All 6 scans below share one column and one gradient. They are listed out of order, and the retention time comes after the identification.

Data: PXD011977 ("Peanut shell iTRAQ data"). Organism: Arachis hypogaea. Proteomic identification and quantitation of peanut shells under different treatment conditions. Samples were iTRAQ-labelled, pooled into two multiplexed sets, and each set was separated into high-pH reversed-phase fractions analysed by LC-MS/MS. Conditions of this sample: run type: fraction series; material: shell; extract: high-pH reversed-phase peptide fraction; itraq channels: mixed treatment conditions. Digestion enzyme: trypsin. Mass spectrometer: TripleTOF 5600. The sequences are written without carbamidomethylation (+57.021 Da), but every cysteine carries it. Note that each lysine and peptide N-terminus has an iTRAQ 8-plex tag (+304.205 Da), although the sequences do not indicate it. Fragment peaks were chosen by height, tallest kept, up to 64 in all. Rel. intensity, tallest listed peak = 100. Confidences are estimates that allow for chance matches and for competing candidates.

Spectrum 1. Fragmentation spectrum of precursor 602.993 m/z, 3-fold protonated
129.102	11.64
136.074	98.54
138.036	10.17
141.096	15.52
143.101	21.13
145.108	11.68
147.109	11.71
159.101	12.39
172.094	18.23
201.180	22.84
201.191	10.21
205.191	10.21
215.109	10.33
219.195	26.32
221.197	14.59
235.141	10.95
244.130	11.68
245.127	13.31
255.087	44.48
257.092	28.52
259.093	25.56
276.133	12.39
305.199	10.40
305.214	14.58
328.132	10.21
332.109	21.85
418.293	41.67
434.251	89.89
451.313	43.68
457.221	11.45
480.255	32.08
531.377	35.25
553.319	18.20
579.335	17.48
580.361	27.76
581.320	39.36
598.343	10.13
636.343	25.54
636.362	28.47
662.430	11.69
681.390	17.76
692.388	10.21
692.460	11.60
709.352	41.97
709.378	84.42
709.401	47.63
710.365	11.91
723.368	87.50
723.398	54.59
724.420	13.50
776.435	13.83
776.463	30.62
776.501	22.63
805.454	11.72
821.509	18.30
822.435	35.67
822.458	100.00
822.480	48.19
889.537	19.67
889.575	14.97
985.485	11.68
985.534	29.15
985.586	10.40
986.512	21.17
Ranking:
#1 EFQLYVSGVFTGR | very high
Fragment annotation:
y4: 480.26
y6: 636.34
y7: 723.37
y8: 822.44
y9: 985.49
b1: 434.25
b2: 581.32
b3: 709.38
b4: 822.46
b5: 985.53
y2-NH3: 215.11
a2: 553.32
a3: 681.39
Imm-Y: 136.07
tag ion: 305.21
Elution time: 45.7 minutes

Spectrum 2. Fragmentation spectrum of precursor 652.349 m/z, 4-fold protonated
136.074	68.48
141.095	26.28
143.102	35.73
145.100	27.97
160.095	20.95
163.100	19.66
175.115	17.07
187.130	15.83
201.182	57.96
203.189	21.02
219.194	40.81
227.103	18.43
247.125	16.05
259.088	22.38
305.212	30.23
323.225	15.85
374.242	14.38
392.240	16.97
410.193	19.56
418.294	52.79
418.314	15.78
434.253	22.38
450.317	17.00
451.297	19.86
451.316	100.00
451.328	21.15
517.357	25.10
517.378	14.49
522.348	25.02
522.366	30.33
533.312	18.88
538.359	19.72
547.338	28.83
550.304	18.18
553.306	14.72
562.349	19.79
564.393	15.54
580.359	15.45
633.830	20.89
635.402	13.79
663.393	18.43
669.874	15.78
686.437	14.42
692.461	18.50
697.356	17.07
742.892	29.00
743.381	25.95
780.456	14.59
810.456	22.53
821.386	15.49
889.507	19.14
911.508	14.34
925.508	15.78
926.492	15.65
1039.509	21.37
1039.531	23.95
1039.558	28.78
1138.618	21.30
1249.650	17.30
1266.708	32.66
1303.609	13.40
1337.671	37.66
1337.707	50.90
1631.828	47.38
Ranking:
#1 SGTLFDNVLLTDDPEYAK | very high
Fragment annotation:
y1: 451.32
y2: 522.35
y5: 911.51
b1: 392.24
b3: 550.30
b4: 663.39
b5: 810.46
b6: 925.51
b7: 1039.53
b8: 1138.62
y9-H2O: 1337.71
a4: 635.40
Imm-Y: 136.07
tag ion: 305.21
Elution time: 41.8 minutes

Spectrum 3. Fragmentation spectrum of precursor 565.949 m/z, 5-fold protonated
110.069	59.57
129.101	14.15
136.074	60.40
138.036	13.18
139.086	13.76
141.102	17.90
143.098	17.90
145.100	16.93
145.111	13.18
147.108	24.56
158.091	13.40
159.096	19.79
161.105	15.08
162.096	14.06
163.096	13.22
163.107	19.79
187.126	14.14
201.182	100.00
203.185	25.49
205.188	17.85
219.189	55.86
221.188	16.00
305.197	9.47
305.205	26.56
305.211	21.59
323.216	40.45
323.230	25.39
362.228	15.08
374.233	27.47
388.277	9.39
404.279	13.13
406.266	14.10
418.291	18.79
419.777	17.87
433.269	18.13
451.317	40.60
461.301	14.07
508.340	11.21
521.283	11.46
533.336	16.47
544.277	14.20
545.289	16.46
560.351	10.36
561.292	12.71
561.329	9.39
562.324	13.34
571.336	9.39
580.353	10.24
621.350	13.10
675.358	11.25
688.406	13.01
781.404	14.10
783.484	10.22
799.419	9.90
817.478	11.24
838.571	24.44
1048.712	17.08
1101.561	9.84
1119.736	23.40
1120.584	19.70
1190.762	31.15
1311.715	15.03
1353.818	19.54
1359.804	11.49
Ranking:
#1 TKPLAAYIFTNNKK | very high
Fragment annotation:
y1: 451.32
y6: 1359.80
b1: 406.27
b2: 838.57
b2^2: 419.78
b4: 1048.71
b5: 1119.74
b6: 1190.76
b7: 1353.82
Imm-Y: 136.07
tag ion: 305.21
Elution time: 21.7 minutes

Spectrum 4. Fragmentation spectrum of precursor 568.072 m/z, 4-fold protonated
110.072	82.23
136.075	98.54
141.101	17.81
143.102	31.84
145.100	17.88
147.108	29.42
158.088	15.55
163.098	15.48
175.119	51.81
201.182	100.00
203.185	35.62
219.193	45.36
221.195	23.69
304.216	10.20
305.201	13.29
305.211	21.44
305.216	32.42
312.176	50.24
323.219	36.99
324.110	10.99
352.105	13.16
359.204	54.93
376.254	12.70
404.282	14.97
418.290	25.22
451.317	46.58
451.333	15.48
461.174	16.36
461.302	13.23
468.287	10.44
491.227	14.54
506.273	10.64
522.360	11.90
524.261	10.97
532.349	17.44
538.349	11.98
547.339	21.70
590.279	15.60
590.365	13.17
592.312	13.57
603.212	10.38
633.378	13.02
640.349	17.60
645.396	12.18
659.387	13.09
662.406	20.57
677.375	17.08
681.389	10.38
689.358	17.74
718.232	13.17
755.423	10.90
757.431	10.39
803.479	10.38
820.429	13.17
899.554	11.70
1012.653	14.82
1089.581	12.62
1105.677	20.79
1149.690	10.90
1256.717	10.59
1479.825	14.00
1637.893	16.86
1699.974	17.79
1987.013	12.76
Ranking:
#1 LDGSISLPEPKPDHR | very high
Fragment annotation:
y1: 175.12
y2: 312.18
y4: 524.26
y8^2: 640.35
y10: 1479.83
b1: 418.29
b4: 677.38
Imm-H: 110.07
tag ion: 305.21
Elution time: 18.4 minutes

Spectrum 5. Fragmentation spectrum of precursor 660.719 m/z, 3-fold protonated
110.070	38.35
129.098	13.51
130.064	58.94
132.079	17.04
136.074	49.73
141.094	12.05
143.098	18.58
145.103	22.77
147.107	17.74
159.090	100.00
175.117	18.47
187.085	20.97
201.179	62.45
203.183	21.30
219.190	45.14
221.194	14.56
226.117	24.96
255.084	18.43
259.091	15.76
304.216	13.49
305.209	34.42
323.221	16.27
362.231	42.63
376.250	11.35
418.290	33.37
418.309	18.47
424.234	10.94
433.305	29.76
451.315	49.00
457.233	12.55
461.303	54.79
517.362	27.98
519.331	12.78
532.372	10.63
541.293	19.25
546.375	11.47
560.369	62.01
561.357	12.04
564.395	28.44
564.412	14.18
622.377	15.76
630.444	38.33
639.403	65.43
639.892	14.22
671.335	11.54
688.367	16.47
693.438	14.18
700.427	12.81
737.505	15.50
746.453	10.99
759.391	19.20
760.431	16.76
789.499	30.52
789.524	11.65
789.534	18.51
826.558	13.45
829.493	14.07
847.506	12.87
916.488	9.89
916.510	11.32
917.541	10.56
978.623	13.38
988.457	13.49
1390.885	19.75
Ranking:
#1 GVVWTSWAPQLK | very high
Fragment annotation:
y1: 451.32
y2: 564.40
y4: 789.52
y10^2: 760.43
b1: 362.23
b2: 461.30
b3: 560.37
b4: 746.45
b5: 847.51
b5-H2O: 829.49
b6-H2O: 916.51
a2: 433.31
a3: 532.37
Imm-W: 159.09
Elution time: 35.9 minutes

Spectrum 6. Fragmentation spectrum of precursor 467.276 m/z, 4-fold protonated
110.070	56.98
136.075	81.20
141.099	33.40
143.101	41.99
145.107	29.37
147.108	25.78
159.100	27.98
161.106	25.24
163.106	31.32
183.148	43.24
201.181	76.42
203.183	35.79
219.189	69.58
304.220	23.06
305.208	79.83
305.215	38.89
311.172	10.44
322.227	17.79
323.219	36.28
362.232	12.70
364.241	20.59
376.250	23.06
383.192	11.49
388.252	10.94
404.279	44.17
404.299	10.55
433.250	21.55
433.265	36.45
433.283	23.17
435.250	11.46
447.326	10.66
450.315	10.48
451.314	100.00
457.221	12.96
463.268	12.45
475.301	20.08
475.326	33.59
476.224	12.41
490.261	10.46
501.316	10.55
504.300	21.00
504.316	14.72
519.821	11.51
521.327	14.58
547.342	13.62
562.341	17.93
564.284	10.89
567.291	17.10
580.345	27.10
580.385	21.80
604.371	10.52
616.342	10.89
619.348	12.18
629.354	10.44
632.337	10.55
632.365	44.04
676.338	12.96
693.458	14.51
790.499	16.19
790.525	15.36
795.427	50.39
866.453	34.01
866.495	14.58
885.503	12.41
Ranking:
#1 QAQYAPLPIEK | very high
Fragment annotation:
y1: 451.31
y3: 693.46
y4: 790.50
b1: 433.27
b2: 504.32
b3: 632.37
b4: 795.43
b5: 866.45
y2-H2O: 562.34
a3: 604.37
Imm-Y: 136.08
Elution time: 19.5 minutes